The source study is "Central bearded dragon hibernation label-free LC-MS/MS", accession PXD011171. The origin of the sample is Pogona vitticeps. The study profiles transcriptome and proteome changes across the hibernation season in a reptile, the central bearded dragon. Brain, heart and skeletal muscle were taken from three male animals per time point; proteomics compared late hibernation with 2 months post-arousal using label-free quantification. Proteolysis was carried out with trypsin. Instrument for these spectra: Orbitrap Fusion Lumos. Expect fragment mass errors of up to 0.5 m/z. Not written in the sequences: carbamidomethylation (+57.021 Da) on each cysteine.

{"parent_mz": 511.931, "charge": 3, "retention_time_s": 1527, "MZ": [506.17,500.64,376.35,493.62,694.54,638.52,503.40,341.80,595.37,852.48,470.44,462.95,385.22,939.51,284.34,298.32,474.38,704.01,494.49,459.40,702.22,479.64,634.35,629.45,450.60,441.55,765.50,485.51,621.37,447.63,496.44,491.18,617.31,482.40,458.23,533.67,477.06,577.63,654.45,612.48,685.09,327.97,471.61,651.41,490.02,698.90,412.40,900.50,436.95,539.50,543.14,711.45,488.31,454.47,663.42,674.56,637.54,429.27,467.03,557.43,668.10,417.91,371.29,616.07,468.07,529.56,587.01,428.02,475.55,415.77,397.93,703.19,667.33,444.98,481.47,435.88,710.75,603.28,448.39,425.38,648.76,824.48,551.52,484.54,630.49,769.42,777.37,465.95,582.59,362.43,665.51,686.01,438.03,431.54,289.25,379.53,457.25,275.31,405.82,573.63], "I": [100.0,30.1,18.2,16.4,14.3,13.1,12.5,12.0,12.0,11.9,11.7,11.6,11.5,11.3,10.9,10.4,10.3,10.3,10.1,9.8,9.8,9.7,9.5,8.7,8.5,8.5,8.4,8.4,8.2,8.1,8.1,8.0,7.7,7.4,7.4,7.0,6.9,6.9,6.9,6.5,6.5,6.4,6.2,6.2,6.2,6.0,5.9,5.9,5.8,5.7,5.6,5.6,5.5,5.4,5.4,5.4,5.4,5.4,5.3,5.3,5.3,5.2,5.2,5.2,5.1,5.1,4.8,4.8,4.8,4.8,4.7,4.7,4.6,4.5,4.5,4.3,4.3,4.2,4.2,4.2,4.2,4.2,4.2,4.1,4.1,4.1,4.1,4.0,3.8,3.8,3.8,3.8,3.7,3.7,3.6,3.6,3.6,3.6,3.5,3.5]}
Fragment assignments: 275.31 is y2, 298.32 is b5++, 341.80 is b6++, 371.29 is b3, 376.35 is b7-H2O++, 385.22 is b7++, 458.23 is b4, 470.44 is y9++, 488.31 is y5-H2O, 595.37 is b5, 621.37 is b12-H2O++, 634.35 is y6, 694.54 is b13++, 765.50 is y7, 769.42 is b7, 852.48 is y8, 900.50 is b8, 939.51 is y9
Peptide: TRISHSSMQGSSKK
Conf.: confident
PTMs: none | Calculated mass: 1532.7729 Da | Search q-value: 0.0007